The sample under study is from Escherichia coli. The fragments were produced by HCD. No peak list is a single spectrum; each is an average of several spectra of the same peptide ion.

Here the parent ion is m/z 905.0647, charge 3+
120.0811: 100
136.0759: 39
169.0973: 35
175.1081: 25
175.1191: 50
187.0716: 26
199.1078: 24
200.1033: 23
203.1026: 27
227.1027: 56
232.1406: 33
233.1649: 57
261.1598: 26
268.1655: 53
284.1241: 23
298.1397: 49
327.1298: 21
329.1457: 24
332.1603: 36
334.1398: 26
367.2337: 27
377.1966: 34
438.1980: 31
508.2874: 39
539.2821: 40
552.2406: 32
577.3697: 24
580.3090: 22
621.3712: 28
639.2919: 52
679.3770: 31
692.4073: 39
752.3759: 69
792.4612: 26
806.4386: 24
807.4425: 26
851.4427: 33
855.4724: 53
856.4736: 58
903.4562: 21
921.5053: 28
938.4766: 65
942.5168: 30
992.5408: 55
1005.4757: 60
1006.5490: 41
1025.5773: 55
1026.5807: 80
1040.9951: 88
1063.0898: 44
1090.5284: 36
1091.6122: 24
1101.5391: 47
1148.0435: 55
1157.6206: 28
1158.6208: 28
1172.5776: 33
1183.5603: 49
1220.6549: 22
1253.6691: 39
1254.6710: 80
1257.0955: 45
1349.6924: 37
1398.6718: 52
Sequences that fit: {"FIEAM[Oxidation]DDDFNTPEAYSVLFDMAR": "75%", "FIEAM[Oxidation]N[Deamidated]DDFNTPEAYSVLFDMAR": "5%", "FIEAM[Oxidation]NDDFN[Deamidated]TPEAYSVLFDMAR": "5%"}
Peak assignments (first sequence):
120.0811: 100 (Imm-F)
136.0759: 39 (Imm-Y)
169.0973: 35 (none)
175.1081: 25 (none)
175.1191: 50 (y(1))
187.0716: 26 (none)
199.1078: 24 (none)
200.1033: 23 (none)
203.1026: 27 (none)
227.1027: 56 (none)
232.1406: 33 (none)
233.1649: 57 (a(2))
261.1598: 26 (b(2))
268.1655: 53 (none)
284.1241: 23 (none)
298.1397: 49 (int PEA)
327.1298: 21 (none)
329.1457: 24 (none)
332.1603: 36 (none)
334.1398: 26 (none)
367.2337: 27 (none)
377.1966: 34 (y(3))
438.1980: 31 (none)
508.2874: 39 (none)
539.2821: 40 (none)
552.2406: 32 (none)
577.3697: 24 (none)
580.3090: 22 (none)
621.3712: 28 (none)
639.2919: 52 (y(5))
679.3770: 31 (none)
692.4073: 39 (none)
752.3759: 69 (y(6))
792.4612: 26 (none)
806.4386: 24 (none)
807.4425: 26 (none)
851.4427: 33 (y(7))
855.4724: 53 (none)
856.4736: 58 (none)
903.4562: 21 (none)
921.5053: 28 (none)
938.4766: 65 (y(8))
942.5168: 30 (none)
992.5408: 55 (none)
1005.4757: 60 (none)
1006.5490: 41 (none)
1025.5773: 55 (none)
1026.5807: 80 (none)
1040.9951: 88 (none)
1063.0898: 44 (none)
1090.5284: 36 (none)
1091.6122: 24 (none)
1101.5391: 47 (y(9))
1148.0435: 55 (none)
1157.6206: 28 (none)
1158.6208: 28 (none)
1172.5776: 33 (y(10))
1183.5603: 49 (none)
1220.6549: 22 (none)
1253.6691: 39 (none)
1254.6710: 80 (none)
1257.0955: 45 (none)
1349.6924: 37 (none)
1398.6718: 52 (y(12))